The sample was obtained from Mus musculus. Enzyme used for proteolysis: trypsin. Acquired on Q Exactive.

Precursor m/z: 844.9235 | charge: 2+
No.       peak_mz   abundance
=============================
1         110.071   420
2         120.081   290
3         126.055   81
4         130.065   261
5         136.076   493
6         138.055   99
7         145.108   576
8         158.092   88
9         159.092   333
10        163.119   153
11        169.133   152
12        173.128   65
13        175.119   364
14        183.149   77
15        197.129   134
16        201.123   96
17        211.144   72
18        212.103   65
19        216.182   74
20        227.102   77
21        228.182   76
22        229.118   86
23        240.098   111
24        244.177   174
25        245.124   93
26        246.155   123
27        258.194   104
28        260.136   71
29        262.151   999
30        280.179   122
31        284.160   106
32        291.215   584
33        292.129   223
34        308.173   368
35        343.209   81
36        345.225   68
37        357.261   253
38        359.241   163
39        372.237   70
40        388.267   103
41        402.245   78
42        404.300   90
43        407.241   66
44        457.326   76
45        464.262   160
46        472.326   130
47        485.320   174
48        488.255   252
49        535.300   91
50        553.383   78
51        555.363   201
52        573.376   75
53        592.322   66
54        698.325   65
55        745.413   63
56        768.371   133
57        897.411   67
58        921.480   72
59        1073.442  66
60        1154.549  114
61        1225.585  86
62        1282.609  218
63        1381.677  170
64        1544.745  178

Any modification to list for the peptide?
Reportable modification: yes; an iTRAQ 4-plex tag on the N-terminus.

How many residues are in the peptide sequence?
The peptide has 14 residues.

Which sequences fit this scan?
{"(+144.10)-YVGAGTVEFIMDSR": 0.99}

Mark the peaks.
{"175.12": "y(1)", "262.15": "y(2)", "768.37": "y(6)", "897.41": "y(7)", "1154.55": "y(10)", "1225.59": "y(11)", "1282.61": "y(12)", "1381.68": "y(13)", "308.17": "b(1)", "407.24": "b(2)", "464.26": "b(3)", "535.30": "b(4)", "592.32": "b(5)", "921.48": "b(8)", "158.09": "y(1)-17", "245.12": "y(2)-17", "280.18": "a(1)", "120.08": "Imm-F", "136.08": "Imm-Y", "145.11": "intact tag"}

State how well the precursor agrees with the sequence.
The calculated m/z is 844.9253, so the error is -2.2 ppm.

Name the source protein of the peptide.
Methylcrotonoyl-CoA carboxylase subunit alpha, mitochondrial (Mccc1, Q99MR8), residues 311 to 324.